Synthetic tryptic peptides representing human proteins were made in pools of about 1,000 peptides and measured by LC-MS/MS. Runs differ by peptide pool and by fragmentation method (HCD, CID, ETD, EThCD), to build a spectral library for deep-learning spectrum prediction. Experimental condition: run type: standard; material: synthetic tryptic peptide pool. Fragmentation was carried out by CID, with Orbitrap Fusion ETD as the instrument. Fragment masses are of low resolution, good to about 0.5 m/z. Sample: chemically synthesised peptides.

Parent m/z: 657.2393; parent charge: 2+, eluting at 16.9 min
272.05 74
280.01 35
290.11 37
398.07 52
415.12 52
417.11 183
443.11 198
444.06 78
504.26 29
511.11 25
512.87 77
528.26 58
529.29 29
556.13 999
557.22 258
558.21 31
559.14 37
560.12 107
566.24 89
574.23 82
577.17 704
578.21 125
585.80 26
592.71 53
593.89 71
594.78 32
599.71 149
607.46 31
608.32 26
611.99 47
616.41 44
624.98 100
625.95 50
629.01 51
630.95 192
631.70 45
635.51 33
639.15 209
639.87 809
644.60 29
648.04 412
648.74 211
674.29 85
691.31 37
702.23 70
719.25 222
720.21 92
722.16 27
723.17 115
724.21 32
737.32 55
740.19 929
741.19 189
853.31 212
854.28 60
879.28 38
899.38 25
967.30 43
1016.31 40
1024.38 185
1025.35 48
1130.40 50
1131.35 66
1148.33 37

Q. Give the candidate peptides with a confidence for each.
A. EC[+57.0215]GNLYC[+57.0215]HNM[+15.9949]
Certainty: 0.99
Lower-ranked matches: -

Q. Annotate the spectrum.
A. 280.01: y2, 417.11: y3, 577.17: y4, 740.19: y5, 853.31: y6, 967.30: y7, 1024.38: y8, 512.87: y8^2, 592.71: y9^2, 290.11: b2, 574.23: b5, 737.32: b6, 1148.33: b9, 559.14: y4-H2O, 560.12: y4-NH3, 723.17: y5-NH3, 272.05: b2-H2O, 443.11: b4-H2O, 556.13: b5-H2O, 719.25: b6-H2O, 879.28: b7-H2O, 1016.31: b8-H2O, 1130.40: b9-H2O, 1131.35: b9-NH3, 648.04: prec-H2O^2, 578.21: y4 isotope, 724.21: y5-NH3 isotope, 741.19: y5 isotope, 854.28: y6 isotope, 1025.35: y8 isotope

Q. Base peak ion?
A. The m/z 556.13 peak is b5-H2O, meaning the first 5 residues (ECGNL), charge 1+ after loss of water.

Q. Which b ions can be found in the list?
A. b2, b5, b6 and b9.